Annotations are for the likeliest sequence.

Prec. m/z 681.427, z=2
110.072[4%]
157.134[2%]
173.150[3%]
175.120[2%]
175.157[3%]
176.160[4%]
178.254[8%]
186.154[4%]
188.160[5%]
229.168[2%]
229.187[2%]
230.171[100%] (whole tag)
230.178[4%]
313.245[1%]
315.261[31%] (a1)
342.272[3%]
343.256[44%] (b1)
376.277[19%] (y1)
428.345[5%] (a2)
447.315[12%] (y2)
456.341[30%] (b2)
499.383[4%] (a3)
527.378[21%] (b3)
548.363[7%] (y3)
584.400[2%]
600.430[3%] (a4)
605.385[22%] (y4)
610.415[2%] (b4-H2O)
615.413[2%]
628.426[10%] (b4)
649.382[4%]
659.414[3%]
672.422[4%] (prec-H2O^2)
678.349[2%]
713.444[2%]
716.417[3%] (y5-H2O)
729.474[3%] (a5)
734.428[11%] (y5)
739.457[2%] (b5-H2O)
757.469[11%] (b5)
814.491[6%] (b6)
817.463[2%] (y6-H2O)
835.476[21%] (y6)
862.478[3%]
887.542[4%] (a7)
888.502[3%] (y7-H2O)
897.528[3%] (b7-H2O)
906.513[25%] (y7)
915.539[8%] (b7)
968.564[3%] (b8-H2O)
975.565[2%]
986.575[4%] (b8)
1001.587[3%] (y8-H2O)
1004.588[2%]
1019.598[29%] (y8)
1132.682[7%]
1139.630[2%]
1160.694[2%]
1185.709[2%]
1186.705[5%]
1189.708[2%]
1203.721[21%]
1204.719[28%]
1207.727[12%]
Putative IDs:
  (tmt)-ILATEGTAK(tmt) (confidence 0.99)
Modifications: a TMT 6/10/11-plex tag on the N-terminus and a TMT 6/10/11-plex tag on K9
Elemental formula: C55[13C]8H110N12[15N]2O18
Monoisotopic mass: 1360.8332 Da
Cleavages seen: 8 of 8
From protein: Carbamoyl phosphate synthase large chain (carB, B8FT10)
Residues: 970-978

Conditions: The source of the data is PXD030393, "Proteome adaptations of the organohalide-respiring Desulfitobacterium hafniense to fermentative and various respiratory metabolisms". The material is from Desulfitobacterium hafniense DCB-2. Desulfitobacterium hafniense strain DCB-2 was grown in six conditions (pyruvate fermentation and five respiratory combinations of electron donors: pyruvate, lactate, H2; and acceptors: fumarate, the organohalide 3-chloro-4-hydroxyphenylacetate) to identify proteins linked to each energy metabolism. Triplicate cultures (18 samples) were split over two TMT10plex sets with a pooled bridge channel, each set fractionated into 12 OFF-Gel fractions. Enzymatic digestion was performed using trypsin. Mass spectrometer Orbitrap Fusion Lumos, fragmentation HCD.